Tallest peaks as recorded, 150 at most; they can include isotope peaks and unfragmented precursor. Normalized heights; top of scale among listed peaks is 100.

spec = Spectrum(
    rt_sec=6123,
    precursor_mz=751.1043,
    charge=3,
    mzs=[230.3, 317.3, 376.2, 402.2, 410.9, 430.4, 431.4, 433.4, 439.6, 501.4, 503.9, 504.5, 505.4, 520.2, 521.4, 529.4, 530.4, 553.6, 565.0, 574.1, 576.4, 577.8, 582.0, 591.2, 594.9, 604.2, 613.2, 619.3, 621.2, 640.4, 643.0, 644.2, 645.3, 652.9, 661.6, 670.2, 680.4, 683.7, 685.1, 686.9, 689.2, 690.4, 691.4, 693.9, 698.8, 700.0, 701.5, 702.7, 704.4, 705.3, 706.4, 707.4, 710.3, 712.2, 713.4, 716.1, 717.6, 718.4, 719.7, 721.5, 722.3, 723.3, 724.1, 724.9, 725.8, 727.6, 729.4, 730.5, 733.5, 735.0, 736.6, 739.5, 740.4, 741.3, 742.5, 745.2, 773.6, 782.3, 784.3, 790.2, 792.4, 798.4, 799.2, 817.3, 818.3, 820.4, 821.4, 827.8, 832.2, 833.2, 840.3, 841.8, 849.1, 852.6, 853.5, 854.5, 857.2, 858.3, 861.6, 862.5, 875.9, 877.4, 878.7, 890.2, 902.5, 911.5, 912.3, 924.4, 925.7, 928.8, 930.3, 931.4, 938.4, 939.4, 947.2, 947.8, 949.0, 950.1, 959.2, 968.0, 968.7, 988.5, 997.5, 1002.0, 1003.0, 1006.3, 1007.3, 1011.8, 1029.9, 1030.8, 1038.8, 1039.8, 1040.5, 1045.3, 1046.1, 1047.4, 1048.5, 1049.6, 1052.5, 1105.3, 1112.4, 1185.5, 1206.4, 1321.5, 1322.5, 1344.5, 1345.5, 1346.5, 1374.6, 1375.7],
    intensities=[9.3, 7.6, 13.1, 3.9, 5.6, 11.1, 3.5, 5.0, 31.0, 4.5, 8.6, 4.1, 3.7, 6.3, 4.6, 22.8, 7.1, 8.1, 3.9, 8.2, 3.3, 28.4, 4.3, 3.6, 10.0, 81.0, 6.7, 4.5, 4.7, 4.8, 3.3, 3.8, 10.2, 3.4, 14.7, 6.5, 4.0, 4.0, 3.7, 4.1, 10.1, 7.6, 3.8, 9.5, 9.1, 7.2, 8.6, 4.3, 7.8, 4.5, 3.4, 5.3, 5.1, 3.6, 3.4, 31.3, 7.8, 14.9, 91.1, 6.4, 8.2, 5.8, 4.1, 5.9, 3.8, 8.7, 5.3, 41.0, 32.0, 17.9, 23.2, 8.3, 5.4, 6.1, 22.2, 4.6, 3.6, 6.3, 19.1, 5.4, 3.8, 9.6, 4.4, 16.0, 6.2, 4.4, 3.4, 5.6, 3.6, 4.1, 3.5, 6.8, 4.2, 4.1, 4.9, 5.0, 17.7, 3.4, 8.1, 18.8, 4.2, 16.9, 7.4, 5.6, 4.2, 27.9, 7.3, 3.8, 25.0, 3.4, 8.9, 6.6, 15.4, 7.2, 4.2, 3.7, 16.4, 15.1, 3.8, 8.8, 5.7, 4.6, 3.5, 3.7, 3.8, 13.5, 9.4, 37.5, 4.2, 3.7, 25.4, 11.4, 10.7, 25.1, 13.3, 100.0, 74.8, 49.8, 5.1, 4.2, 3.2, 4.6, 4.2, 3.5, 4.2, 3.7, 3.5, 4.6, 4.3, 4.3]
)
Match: [+229.1629]-SIVC[+57.0215]QIDTVEGSK[+229.1629]K[+229.1629] - 0.99
PTMs: a TMT 6/10/11-plex tag on the N-terminus, carbamidomethylation on C4, a TMT 6/10/11-plex tag on K13 and a TMT 6/10/11-plex tag on K14
Formula: C89[13C]12H174N21[15N]3O30S
Precursor error: +2.2 ppm
Share of listed intensity explained: 27%
Backbone bonds with an ion: 13 of 13
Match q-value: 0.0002
Protein match: Intermembrane lipid transfer protein VPS13A (VPS13A, Q96RL7)
Position in protein: 1976-1989
Taxon: Homo sapiens
Precursor neutral mass: 2250.291 Da
Assigned peaks:
376.2 y1
439.6 y4^2
503.9 y5^2
529.4 b3
530.4 b3+i
574.1 b8^2
594.9 y7-H2O^2
604.2 y7^2
661.6 y8^2
689.2 b4
716.1 b11^2
733.5 y2
817.3 b5
818.3 b5+i
820.4 y3
877.4 y4
911.5 y12^2
930.3 b6
931.4 b6+i
938.4 b13^2
968.0 y13^2
1006.3 y5
1007.3 y5+i
1045.3 b7
1046.1 b7+i
1374.6 b10
1375.7 b10+i

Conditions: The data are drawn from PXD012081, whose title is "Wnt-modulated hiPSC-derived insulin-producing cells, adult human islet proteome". The sample is from Homo sapiens. Experimental condition: run type: fraction series; material: hiPSC-derived pancreatic endocrine cells and adult pancreatic islets (mixed in TMT pool); extract: basic pH reversed-phase peptide fraction. Digestion: trypsin. Which instrument and fragmentation? Orbitrap Fusion and CID. Expect fragment mass errors of up to 0.5 m/z.